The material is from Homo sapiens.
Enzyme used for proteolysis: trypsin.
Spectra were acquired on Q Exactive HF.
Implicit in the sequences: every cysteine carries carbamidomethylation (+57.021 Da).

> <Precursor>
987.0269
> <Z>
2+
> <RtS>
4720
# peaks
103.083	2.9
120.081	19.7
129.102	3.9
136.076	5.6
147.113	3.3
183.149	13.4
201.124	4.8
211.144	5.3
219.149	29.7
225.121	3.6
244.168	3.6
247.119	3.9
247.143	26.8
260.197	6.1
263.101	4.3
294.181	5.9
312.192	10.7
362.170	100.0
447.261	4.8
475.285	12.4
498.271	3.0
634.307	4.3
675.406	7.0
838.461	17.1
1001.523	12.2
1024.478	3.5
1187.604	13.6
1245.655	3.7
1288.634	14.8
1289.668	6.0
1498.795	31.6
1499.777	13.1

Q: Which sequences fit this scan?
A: VFDLPLTWYYSLSQIK
Confidence: confident

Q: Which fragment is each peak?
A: {"imm(F)": 120.081, "y1-H2O": 129.102, "imm(Y)": 136.076, "y1": 147.113, "internal LP-CO": 183.149, "internal SL": 201.124, "internal LP": 211.144, "a2": 219.149, "b2": 247.143, "y2": 260.197, "internal FD": 263.101, "internal PLT-H2O": 294.181, "internal PLT": 312.192, "b3": 362.170, "y4": 475.285, "internal PLTW": 498.271, "y6": 675.406, "y7": 838.461, "y8": 1001.523, "y9": 1187.604, "y10": 1288.634, "y12": 1498.795}

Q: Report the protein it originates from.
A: Mitoguardin 1 (MIGA1, Q8NAN2), residues 52 to 67.